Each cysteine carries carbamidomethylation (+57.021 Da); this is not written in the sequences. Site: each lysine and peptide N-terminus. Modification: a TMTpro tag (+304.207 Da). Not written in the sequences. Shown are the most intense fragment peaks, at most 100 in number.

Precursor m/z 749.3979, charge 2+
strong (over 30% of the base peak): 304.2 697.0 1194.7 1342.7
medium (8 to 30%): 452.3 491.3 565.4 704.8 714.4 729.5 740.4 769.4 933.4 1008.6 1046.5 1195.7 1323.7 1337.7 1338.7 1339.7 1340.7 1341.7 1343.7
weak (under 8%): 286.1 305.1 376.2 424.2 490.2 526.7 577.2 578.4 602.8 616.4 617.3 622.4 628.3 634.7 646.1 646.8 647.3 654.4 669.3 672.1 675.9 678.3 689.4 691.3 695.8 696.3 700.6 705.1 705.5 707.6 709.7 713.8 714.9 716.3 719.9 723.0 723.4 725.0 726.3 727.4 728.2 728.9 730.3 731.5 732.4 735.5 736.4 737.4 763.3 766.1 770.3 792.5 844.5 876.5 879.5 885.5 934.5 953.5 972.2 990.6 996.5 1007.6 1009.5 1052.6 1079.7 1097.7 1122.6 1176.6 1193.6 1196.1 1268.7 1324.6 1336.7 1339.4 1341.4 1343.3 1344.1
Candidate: FIGLGSEADER
Estimated confidence: near certain, 99%
Mods: only the fixed ones | Formula: C59[13C]7H105N15[15N]2O22 | Theoretical neutral mass: 1496.7796 Da | Explained intensity: 41% | Taxon: Streptomyces formicae | Order taken from the database: none
Matched peaks: 304.2 (y2) | 424.2 (a1) | 452.3 (b1) | 490.2 (y4) | 565.4 (b2) | 622.4 (b3) | 689.4 (y6-17) | 735.5 (b4) | 736.4 (b4 M+1) | 740.4 (parent-18^2+) | 763.3 (y7) | 792.5 (b5) | 876.5 (y8) | 879.5 (b6) | 933.4 (y9) | 934.5 (y9 M+1) | 990.6 (b7-18) | 1008.6 (b7) | 1009.5 (b7 M+1) | 1046.5 (y10) | 1079.7 (b8) | 1194.7 (b9) | 1195.7 (b9 M+1) | 1323.7 (b10) | 1324.6 (b10 M+1)

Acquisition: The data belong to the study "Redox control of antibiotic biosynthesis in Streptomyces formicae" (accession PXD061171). The specimen is from Streptomyces formicae. Biomass from SFM agar (5 days, cellophane) lysed in SDS, chloroform/methanol precipitation, trypsin digestion in SDC, TMT16plex labelling, pooled, high-pH reversed-phase fractionation, LC-MS/MS on Orbitrap Eclipse. Conditions of this sample: material: whole-cell biomass; medium: SFM agar; time: 5 days growth. The sample was digested using trypsin. Fragmentation by CID; spectra measured on Orbitrap Eclipse. Fragments were measured at unit resolution, so match them within 0.5 m/z.